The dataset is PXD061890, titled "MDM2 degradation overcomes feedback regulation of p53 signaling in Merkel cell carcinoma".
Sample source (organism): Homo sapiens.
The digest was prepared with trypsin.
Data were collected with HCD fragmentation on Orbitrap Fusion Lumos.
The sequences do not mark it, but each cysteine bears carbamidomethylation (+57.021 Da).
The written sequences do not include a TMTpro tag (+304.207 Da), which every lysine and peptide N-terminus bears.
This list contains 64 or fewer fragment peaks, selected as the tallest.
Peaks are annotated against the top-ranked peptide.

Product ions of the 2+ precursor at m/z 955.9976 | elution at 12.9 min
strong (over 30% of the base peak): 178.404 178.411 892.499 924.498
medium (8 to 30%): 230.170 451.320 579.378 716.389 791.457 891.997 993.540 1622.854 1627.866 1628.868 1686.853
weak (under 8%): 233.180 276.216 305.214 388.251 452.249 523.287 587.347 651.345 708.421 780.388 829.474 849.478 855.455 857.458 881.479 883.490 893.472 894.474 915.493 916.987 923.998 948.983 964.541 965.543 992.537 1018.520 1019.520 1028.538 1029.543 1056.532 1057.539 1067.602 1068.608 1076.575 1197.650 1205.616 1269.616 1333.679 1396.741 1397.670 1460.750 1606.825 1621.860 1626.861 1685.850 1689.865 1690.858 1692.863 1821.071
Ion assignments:
mz,ion
451.320,y1 +K
579.378,y2 +Q
708.421,y3 +E
855.455,y4 +M(ox)
1018.520,y5 +Y
452.249,b1 +M(ox)
523.287,b2 +A
651.345,b3 +Q
780.388,b4 +E
893.472,b5 +L
1056.532,b6 +Y
791.457,y4-CH4SO
1067.602,y6-CH4SO
587.347,b3-CH4SO
716.389,b4-CH4SO
829.474,b5-CH4SO
992.537,b6-CH4SO
1028.538,a6
923.998,precursor-CH4SO^2
305.214,cleaved tag
1019.520,y5 13C
Candidate: M(ox)AQELYM(ox)EQK - good, 90%
Chemical formula: C70[13C]14H137N15[15N]4O26S2
Intensity explained: 19%
Bonds covered: 9 of 9
Organism: Homo sapiens
Precursor neutral mass: 1909.981 Da
Order taken from the database: none